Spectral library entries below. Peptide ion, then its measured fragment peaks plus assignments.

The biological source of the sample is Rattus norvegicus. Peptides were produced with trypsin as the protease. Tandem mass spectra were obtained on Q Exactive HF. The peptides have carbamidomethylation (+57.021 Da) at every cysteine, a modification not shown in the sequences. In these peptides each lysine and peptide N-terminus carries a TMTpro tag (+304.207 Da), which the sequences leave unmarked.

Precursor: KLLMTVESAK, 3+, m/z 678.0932
110.07|0.108;
120.08|0.065;
136.08|0.048;
159.09|0.038;
175.12|0.051;
187.11|0.084;
230.17|0.164;
232.18|0.038;
233.18|0.071;
305.21|0.108 "cleaved tag";
323.22|0.070;
388.29|0.049;
418.30|0.053;
433.26|0.090;
451.32|0.303 "y1";
519.35|0.056;
522.36|0.107 "y2";
576.38|0.077;
582.36|0.060;
609.39|0.224 "y3";
737.52|0.124 "b1";
738.43|0.220 "y4";
803.55|0.041;
837.50|0.109 "y5";
850.60|0.138 "b2";
907.48|0.050;
963.68|0.261 "b3";
1040.66|0.063;
1069.59|0.124 "y7";
1094.72|0.245 "b4";
1123.61|0.039;
1138.72|0.063;
1177.76|0.060 "b5-H2O";
1182.68|0.059 "y8";
1193.62|0.176;
1195.77|0.269 "b5";
1197.62|0.233;
1199.72|0.100;
1262.75|0.038;
1266.85|0.050 "a6";
1267.76|0.077;
1276.83|0.058 "b6-H2O";
1294.84|0.108 "b6";
1295.75|0.065 "y9";
1354.76|0.590;
1423.88|0.199 "b7";
1510.92|0.108 "b8";
1646.98|0.057;
1709.99|0.053;
1710.99|0.197;
1718.02|0.099;
1720.02|0.075;
1721.03|0.175;
1724.03|0.074;
1728.06|0.064;
1800.09|0.046;
1803.10|0.062;
1853.12|0.042;
1858.13|0.086;
1871.13|0.530;
1876.14|1.000;
1903.14|0.058;
2013.25|0.042;
2032.26|0.583 "parent"
ID confidence: confident

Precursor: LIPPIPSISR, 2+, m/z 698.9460
110.07|0.025;
120.08|0.051;
136.08|0.015;
175.12|0.058 "y1";
183.15|0.012;
185.09|0.016;
230.17|0.041;
232.18|0.012;
233.18|0.018;
245.12|0.011 "y2-NH3";
256.14|0.017;
280.17|0.014 "y5²⁺";
284.14|0.017;
305.21|0.065 "cleaved tag";
308.20|0.038 "internal-IPP";
323.22|0.016;
355.18|0.015;
390.30|0.085 "a1";
417.29|0.013;
418.30|0.351 "b1";
451.32|0.039;
499.29|0.016;
503.39|0.041 "a2";
531.38|0.329 "b2";
542.29|0.056 "y5-NH3";
559.32|0.069 "y5";
579.38|0.011;
605.37|0.015 "internal-PPIPSI";
618.41|0.017;
628.44|0.033 "b3";
692.40|0.018;
696.39|0.016;
706.49|0.012;
710.41|0.027;
754.42|0.030;
767.42|0.014;
769.46|0.059 "y7";
806.48|0.036;
820.43|0.026;
838.44|0.030;
838.57|0.050 "b5";
848.50|0.030 "y8-H2O";
849.48|0.143 "y8-NH3";
866.51|0.722 "y8";
979.59|0.179 "y9";
1043.53|0.015;
1092.68|0.040;
1140.58|0.029;
1164.71|0.031;
1167.72|0.059;
1206.73|0.012;
1218.73|0.047;
1223.74|0.110;
1235.75|0.579;
1237.64|0.035;
1240.76|1.000;
1265.75|0.059;
1268.76|0.015;
1269.76|0.032;
1378.87|0.020;
1396.88|0.692 "parent";
1422.85|0.023;
1934.11|0.019;
1938.12|0.028
ID confidence: confident

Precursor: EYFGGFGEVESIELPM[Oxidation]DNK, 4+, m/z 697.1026
120.08|0.972 "Imm-F";
136.08|0.037 "Imm-Y";
173.13|0.092 "internal-SI-CO";
177.10|0.051;
183.11|0.039 "internal-SI-H2O";
187.07|0.116 "internal-GE";
201.12|0.103 "internal-SI";
228.13|0.039;
229.09|0.056;
229.12|0.056 "internal-EV";
230.17|0.043;
243.13|0.063 "internal-IE";
245.10|0.071 "internal-PM[Oxidation]";
298.14|0.042;
305.21|0.070 "cleaved tag";
312.16|0.074 "internal-ESI-H2O";
330.17|0.089 "internal-ESI";
334.14|0.038 "internal-FGE";
342.18|0.037;
360.12|0.048 "internal-PM[Oxidation]D";
388.29|0.074;
402.21|0.083;
411.22|0.045;
434.26|0.131 "b1";
451.32|0.221 "y1";
459.21|0.052 "internal-ESIE";
491.31|0.059;
548.37|0.047;
565.36|0.167 "y2";
597.32|0.276 "b2";
605.36|0.095;
680.39|0.255 "y3";
716.40|0.043 "a3";
734.40|0.196;
744.39|0.252 "b3";
763.43|0.079 "y4-CH4SO";
801.41|0.264 "b4";
803.42|0.161;
821.43|0.217;
827.42|0.093 "y4";
843.45|0.046;
858.43|0.890 "b5";
860.48|0.574 "y5-CH4SO";
907.45|0.089 "y5-NH3";
916.51|0.096;
924.48|1.000 "y5";
934.52|0.116;
973.56|0.064 "y6-CH4SO";
977.50|0.096 "a6";
1005.50|0.279 "b6";
1037.56|0.114 "y6";
1046.57|0.062;
1047.56|0.074;
1062.52|0.227 "b7";
1144.57|0.109;
1161.60|0.056;
1162.60|0.113;
1163.57|0.045 "a8";
1191.56|0.319 "b8";
1200.62|0.048;
1275.69|0.109;
1290.63|0.037 "b9";
1393.69|0.039;
1393.91|0.330
ID confidence: confident